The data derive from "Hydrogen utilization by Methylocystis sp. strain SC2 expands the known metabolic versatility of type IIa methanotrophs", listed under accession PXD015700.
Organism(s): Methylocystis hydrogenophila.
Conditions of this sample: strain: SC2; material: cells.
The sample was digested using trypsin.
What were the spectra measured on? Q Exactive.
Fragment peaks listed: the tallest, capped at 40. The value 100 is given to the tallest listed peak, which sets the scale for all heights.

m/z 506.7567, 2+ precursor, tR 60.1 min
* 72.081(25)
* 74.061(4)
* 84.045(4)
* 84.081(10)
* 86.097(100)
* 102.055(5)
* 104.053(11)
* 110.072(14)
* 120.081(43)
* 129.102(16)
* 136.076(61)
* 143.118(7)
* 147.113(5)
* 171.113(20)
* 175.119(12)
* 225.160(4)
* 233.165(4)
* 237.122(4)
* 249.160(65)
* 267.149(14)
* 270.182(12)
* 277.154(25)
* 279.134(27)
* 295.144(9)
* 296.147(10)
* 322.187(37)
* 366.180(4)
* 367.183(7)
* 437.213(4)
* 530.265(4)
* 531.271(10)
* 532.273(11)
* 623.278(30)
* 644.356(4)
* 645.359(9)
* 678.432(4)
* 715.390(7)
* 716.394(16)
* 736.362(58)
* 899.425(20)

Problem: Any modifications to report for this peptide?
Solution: No, none.

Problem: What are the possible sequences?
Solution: IYLGEDFR - very high

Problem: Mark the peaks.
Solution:
mz,ion
86.097,imm L/I
249.160,a2
136.076,imm Y
736.362,y6
120.081,imm F
322.187,y2
623.278,y5
277.154,b2
171.113,LG internal
899.425,y7
175.119,y1
143.118,LG-CO internal
102.055,imm E
437.213,y3
84.045,imm E-H2O

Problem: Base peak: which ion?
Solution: m/z 86.097: imm L/I, the immonium ion of leucine or isoleucine.

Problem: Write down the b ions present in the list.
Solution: b2.